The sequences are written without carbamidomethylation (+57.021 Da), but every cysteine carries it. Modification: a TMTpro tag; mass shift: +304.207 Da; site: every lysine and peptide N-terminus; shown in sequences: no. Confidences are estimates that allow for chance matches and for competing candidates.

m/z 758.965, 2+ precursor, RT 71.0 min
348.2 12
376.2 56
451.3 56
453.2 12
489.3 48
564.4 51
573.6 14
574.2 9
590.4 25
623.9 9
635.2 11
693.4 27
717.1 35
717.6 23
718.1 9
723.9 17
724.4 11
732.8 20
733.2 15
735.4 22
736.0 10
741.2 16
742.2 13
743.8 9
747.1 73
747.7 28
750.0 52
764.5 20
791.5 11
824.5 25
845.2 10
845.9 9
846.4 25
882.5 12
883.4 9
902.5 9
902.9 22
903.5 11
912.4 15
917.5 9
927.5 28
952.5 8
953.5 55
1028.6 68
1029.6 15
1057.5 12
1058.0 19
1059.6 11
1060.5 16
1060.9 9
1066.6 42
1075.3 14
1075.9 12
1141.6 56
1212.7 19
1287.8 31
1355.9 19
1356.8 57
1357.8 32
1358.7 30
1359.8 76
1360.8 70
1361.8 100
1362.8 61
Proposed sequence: AITYAELK (99%)
Modified residues: only the fixed ones; Elemental formula: C58[13C]14H119N11[15N]4O19; Cleavages seen: 7 of 7; Species: Streptomyces formicae; Stretches of unproven order: none
Matched peaks:
y6 1028.6
y1 451.3
b1 376.2
y7 1141.6
b6 953.5
parent-H2O(2+) 750.0
y2 564.4
b2 489.3
b7 1066.6
y5 927.5
y3 693.4
b5 824.5
b3 590.4
b4-H2O 735.4
y4 764.5
y6+i 1029.6
a1 348.2

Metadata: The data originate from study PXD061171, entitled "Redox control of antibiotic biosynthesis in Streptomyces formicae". The sample analysed here came from Streptomyces formicae. Conditions of this sample: material: whole-cell biomass; medium: SFM agar; time: 5 days growth. Digestion protease: trypsin. Instrument: Orbitrap Eclipse (fragmentation by CID). Fragment tolerance: 0.5 m/z.